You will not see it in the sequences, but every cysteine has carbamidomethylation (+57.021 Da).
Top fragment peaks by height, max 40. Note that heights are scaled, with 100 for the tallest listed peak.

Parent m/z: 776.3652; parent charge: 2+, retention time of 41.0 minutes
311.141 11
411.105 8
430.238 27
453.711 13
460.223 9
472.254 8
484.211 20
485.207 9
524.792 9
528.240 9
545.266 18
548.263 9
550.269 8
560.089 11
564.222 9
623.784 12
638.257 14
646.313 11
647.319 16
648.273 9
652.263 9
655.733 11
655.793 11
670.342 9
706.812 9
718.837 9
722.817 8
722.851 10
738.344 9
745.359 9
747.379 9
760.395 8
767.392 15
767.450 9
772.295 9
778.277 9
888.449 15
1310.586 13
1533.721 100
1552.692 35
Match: QISGDYELTDTPGR, probability 0.90
Precursor mass error: -3.5 ppm | Bonds covered: 5 of 13 | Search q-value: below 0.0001 | Measured neutral mass: 1550.716 Da
Marked peaks: y4 (430.238), y5 +D (545.266), y6 +T (646.313), y8 +EL (888.449), y12 (1310.586), y12²⁺ (655.793), y5-NH3 (528.240), b5-NH3 (484.211)

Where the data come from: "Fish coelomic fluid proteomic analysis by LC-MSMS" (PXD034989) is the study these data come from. For digestion, trypsin was used. The instrument in this experiment was timsTOF Pro.